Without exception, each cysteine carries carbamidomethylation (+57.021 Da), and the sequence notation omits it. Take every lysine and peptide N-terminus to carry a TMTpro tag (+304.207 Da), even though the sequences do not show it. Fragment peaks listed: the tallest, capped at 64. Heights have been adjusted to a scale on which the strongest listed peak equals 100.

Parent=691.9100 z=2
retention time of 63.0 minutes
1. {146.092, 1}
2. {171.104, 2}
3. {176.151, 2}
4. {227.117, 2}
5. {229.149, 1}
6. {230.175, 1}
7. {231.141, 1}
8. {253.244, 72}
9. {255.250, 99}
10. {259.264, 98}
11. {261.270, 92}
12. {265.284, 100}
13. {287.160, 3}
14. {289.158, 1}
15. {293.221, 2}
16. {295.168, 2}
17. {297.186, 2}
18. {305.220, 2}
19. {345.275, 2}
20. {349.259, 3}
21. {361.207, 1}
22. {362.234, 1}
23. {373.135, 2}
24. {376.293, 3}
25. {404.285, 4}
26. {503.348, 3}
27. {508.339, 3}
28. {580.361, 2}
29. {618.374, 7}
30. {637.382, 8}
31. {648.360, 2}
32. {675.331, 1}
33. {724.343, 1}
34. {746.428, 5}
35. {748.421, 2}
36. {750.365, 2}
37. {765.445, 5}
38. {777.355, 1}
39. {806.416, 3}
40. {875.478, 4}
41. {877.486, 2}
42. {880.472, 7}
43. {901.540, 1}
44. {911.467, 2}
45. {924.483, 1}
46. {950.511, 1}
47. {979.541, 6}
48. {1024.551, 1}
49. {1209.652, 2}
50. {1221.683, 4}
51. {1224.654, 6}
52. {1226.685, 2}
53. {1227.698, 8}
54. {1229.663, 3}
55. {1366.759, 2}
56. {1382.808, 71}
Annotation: 508.339 y2 | 637.382 y3 | 765.445 y4 | 880.472 y5 | 979.541 y6 | 404.285 b1 | 503.348 b2 | 618.374 b3 | 746.428 b4 | 875.478 b5 | 748.421 y4-NH3 | 376.293 a1 | 1382.808 precursor
Possible identities:
1. VVDQEGK (0.90)
Chemical formula: C48[13C]14H105N11[15N]4O19 | Calculated monoisotopic mass: 1381.8062 Da | Intensity explained: 19% | Bond coverage: 5 of 6 | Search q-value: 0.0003 | Residues the ladder does not order: G6-K7

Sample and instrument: Organism(s): Cricetulus griseus. Protease: trypsin. Instrument used: timsTOF Pro.